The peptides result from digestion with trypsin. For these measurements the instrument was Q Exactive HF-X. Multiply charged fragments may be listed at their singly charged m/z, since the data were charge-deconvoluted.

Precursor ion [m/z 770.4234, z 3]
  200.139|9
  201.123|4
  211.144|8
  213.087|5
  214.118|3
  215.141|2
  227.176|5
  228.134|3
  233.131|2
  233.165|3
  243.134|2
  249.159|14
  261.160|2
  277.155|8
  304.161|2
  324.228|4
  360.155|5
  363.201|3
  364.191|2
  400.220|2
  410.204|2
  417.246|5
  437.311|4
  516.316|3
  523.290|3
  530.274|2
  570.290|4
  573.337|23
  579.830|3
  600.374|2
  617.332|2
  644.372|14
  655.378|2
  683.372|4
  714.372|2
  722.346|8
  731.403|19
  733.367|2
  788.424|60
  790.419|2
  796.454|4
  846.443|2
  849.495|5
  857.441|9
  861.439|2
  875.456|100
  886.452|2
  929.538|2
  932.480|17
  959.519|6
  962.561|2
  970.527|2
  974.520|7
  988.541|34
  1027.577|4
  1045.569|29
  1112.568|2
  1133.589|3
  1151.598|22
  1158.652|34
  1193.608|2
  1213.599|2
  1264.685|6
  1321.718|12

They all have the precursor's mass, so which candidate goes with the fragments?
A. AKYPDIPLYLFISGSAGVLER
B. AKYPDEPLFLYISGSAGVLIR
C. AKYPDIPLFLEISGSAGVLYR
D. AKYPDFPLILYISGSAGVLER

Final answer: D, AKYPDFPLILYISGSAGVLER. Matched b and y fragment ions: 12 for A, 2 for B, 8 for C and 21 for D.

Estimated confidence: confident, 99%
Assignments:
y9 875.456
y8 788.424
y10 988.541
b10 1158.652
b9 1045.569
y5 573.337
y11 1151.598
y7 731.403
b8 932.480
y6 644.372
internal LY-CO 249.159
b11 1321.718
y9-H2O 857.441
b2 200.139
b6 722.346
internal LY 277.155
internal PL 211.144
y12 1264.685
internal LI 227.176
internal PD 213.087
internal PDF 360.155
y3 417.246
internal PLI 324.228
internal PDFPL 570.290
internal PDFPLI 683.372
internal PLIL 437.311
internal IS 201.123
b3 363.201
y4 516.316
b10^2 579.830
b9^2 523.290
internal AGV 228.134
y11-H2O 1133.589
y2 304.161
internal PLILY 600.374
b7^2 410.204
y3-NH3 400.220
y10-H2O 970.527
internal LE 243.134
y7-NH3 714.372